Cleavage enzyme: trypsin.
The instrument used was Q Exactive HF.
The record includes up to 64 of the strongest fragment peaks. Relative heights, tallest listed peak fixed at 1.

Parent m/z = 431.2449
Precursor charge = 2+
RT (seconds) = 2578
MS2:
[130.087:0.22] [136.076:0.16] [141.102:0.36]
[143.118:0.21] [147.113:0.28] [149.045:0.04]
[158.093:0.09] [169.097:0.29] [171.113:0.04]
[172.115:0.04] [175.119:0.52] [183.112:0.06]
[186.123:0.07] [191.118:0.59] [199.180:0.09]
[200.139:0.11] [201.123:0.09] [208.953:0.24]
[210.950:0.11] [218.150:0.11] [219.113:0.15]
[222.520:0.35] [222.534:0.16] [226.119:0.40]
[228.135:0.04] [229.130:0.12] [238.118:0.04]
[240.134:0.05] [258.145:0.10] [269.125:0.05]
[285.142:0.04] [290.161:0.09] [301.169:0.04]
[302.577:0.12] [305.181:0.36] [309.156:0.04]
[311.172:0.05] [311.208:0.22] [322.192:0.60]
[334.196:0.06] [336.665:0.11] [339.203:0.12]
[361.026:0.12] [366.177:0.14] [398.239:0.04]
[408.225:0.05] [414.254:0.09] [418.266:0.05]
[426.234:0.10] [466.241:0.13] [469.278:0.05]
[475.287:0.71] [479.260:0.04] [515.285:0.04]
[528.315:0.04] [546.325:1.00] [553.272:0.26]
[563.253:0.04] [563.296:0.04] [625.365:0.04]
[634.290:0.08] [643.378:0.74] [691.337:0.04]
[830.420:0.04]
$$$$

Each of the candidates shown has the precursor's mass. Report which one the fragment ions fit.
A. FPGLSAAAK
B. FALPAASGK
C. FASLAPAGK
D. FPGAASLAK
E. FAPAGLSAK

FAPAGLSAK, labeled E.

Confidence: 99%
Assigned peaks: y1-NH3+ 130.09; int. AP-CO 141.10; int. GL-CO 143.12; y1+ 147.11; int. AP 169.10; int. GL 171.11; a2+ 191.12; y2-H2O+ 200.14; y2-NH3+ 201.12; y2+ 218.15; b2+ 219.11; int. PAG 226.12; int. APA 240.13; int. GLS 258.15; y3+ 305.18; y7++ 322.19; int. PAGL 339.20; y4+ 418.27; int. PAGLS 426.23; y5+ 475.29; y6-H2O+ 528.32; y6+ 546.33; y7-H2O+ 625.37; y7+ 643.38